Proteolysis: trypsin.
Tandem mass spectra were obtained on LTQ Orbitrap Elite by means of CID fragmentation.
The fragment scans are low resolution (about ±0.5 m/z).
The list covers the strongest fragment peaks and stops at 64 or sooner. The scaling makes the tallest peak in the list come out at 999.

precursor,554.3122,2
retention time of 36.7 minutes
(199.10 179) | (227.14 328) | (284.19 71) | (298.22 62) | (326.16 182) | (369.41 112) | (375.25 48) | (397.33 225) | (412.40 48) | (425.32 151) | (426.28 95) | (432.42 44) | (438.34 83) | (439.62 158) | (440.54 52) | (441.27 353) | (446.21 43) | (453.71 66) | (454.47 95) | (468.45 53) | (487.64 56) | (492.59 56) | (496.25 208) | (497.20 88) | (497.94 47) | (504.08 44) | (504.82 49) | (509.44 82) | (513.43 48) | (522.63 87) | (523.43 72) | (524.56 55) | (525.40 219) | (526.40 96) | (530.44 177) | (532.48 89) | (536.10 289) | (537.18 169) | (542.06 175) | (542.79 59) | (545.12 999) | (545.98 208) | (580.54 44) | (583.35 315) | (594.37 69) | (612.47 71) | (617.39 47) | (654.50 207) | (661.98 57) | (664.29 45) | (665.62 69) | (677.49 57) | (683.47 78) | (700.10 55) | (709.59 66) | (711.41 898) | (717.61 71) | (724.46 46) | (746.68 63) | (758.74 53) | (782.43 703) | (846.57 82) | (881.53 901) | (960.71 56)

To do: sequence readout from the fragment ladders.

The precursor's neutral mass is 1106.610 Da, given m/z 554.3122 and charge 2+.

y series read C-terminus first; origin at water plus a proton (19.018):
y(n) 425.32: +406.30 = an open gap
y(n) 496.25: +70.93 = A
y(n) 583.35: +87.10 = S
y(n) 654.50: +71.15 = A
y(n) 711.41: +56.91 = G
y(n) 881.53: +170.12 = possibly A + V, or G + L/I (order not shown)
Intact peptide (MH+) less the final y ion: 226.09 = possibly E + P, or L/I + L/I (order not shown)

The b-ion series, read from the N-terminus, with a start of 1.007 (one proton):
b2 227.14: +226.13 = possibly E + P, or L/I + L/I (order not shown)
b4 397.33: +170.19 = possibly A + V, or G + L/I (order not shown)
b5 454.47: +57.14 = G
b6 525.40: +70.93 = A
b7 612.47: +87.07 = S
b8 683.47: +71.00 = A
b9 846.57: +163.10 = Y
Spacing between the final b ion and MH+ minus water: 243.04 = possibly D + K/Q, or E + N, or G + W, or R + S (order not shown)

Reading, N- to C-terminus: [gap 226.13][gap 170.19]GASAY[gap 243.04] (unresolved stretches are given as masses).

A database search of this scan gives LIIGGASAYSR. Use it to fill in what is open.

226.13 Da is LI, whose residues add up to 226.168.
170.19 Da is IG, whose residues add up to 170.106.
243.04 Da is SR, whose residues add up to 243.133.
Its calculated mass is 1106.608 Da, and the precursor gives 1106.610.

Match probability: 95%
Peak assignments:
199.10 → a2+
227.14 → b2+
369.41 → a4+
397.33 → b4+
425.32 → y3+
441.27 → y9++
454.47 → b5+
496.25 → y4+
497.20 → y4+ M+1
497.94 → y10++
525.40 → b6+
526.40 → b6+ M+1
545.12 → precursor-H2O++
583.35 → y5+
594.37 → b7-H2O+
612.47 → b7+
654.50 → y6+
683.47 → b8+
711.41 → y7+
846.57 → b9+
881.53 → y9+